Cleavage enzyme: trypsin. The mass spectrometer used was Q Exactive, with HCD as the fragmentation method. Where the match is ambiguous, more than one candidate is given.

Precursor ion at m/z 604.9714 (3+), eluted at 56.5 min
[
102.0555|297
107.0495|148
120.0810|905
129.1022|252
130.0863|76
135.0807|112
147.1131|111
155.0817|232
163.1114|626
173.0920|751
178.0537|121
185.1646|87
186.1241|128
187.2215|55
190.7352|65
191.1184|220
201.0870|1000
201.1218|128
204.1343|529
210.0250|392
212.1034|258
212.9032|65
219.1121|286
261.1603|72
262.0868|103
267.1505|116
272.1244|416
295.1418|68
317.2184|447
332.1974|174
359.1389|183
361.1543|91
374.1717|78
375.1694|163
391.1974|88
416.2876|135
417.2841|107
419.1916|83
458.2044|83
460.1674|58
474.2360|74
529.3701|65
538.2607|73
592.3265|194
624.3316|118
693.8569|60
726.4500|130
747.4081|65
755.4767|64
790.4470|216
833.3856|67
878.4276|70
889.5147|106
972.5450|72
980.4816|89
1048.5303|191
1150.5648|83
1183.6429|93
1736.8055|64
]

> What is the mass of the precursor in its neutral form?
1811.892 Da = 3 × (m/z − 1.00728).

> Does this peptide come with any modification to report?
Yes, as follows: oxidation on M8 and oxidation on M11.

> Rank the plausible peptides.
AEAFFPNM[Oxidation]VNM[Oxidation]LVLGK [99%]

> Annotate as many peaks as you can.
y1 = 147.1131, y2 = 204.1343, y3 = 317.2184, y4 = 416.2876, y5 = 529.3701, y7 = 790.4470, y8 = 889.5147, y11++ = 624.3316, b2 = 201.0870, b3 = 272.1244, b4 = 419.1916, y1-H2O = 129.1022, y1-NH3 = 130.0863, y2-H2O = 186.1241, y7-CH4SO = 726.4500, y11-CH4SO = 1183.6429, y11-CH4SO++ = 592.3265, a2 = 173.0920, a4 = 391.1974, AF-CO internal = 191.1184, PN internal = 212.1034, AF internal = 219.1121, NM[Oxidation] internal = 262.0868, FF-CO internal = 267.1505, FF internal = 295.1418, PNM[Oxidation] internal = 359.1389, NM[Oxidation]V internal = 361.1543, NM[Oxidation]L internal = 375.1694, PNM[Oxidation]V internal = 458.2044, VNM[Oxidation]L internal = 474.2360, Imm-E = 102.0555, Imm-F = 120.0810

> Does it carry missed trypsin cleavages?
There are none.

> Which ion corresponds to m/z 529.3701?
Assignment for m/z 529.3701: y5, i.e. the last 5 residues (LVLGK), charge 1+.